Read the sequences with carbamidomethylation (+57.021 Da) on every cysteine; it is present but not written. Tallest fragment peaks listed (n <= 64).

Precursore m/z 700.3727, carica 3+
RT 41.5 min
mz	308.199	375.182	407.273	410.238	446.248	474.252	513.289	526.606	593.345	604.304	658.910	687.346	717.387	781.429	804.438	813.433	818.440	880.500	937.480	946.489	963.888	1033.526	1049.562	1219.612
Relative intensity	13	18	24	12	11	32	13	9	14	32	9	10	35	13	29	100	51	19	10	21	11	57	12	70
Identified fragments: 604.304 -> y6, 717.387 -> y7, 818.440 -> y8, 946.489 -> y9, 1033.526 -> y10, 1219.612 -> y11, 813.433 -> y15 2+, 781.429 -> b8, 880.500 -> b9, 804.438 -> y15-H2O 2+, 410.238 -> b5-CH4SO, 308.199 -> PPL internal, 593.345 -> PPLVW internal
Putative peptide: AM(+15.99)VGVPPLVWSQTLEAAASR, 90%
Molecular formula: C93H151N25O28S; Share of listed intensity explained: 75%; Neutral mass: 2098.096 Da; Residues the ladder does not order: A1-V5, P6-L8, E15-R20

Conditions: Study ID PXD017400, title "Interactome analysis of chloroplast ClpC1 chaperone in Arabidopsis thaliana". Species sampled: Arabidopsis thaliana. The sample: material: rosette leaf, StrepTactin affinity eluate. The peptides result from digestion with trypsin. The instrument used was Q Exactive.